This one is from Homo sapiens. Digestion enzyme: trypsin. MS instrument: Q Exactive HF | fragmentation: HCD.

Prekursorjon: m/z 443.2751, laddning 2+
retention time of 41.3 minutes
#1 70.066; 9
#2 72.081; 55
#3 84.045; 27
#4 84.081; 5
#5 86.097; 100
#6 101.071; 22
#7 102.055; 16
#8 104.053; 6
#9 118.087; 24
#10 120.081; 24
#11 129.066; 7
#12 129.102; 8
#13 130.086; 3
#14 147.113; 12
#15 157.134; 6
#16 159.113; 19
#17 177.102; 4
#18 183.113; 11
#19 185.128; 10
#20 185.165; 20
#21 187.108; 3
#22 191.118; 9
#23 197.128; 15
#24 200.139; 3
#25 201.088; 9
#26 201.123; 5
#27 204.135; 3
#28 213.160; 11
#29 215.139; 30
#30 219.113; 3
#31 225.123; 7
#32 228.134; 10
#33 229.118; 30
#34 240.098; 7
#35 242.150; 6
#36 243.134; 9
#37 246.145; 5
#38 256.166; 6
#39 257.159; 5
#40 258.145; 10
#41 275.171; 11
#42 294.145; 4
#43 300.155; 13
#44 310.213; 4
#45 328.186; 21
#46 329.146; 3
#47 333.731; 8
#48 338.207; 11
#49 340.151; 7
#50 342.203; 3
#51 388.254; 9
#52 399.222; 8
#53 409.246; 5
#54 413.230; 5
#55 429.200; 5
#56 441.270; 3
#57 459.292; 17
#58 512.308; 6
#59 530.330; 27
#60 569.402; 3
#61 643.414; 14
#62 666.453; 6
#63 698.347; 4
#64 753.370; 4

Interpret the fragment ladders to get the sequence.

The neutral mass calculated from the precursor m/z 443.2751 and charge 2+ is 884.536 Da.

With water plus a proton (19.018) as the starting point, the y ladder from the C-terminus reads:
y1 147.113: +128.095 = K
y2 275.171: +128.058 = Q
y3 388.254: +113.083 = L/I
y4 459.292: +71.038 = A
y5 530.330: +71.038 = A
y6 643.414: +113.084 = L/I
Subtract the last y ion from the whole peptide (MH+): 242.13 = possibly E + L/I, or K + N

That gives [242.13]LAALQK; these steps do not settle the rest. L stands for leucine or isoleucine, which have the same mass.

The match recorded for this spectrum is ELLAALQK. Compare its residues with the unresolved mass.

EL weighs 242.127, for the gap of 242.13.
The whole peptide comes to 884.533 Da, against 884.536 measured.

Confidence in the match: firm, 99%
Assignments:
86.097,imm(L/I)
215.139,a2
530.330,y5
84.045,imm(E-H2O)
101.071,imm(Q)
459.292,y4
102.055,a1
643.414,y6
147.113,y1
275.171,y2
338.207,b3-H2O
258.145,y2-NH3
388.254,y3
243.134,b2
129.102,y1-H2O
225.123,b2-H2O
256.166,internal LAA
84.081,imm(K-NH3)
257.159,y2-H2O
409.246,b4-H2O
130.086,y1-NH3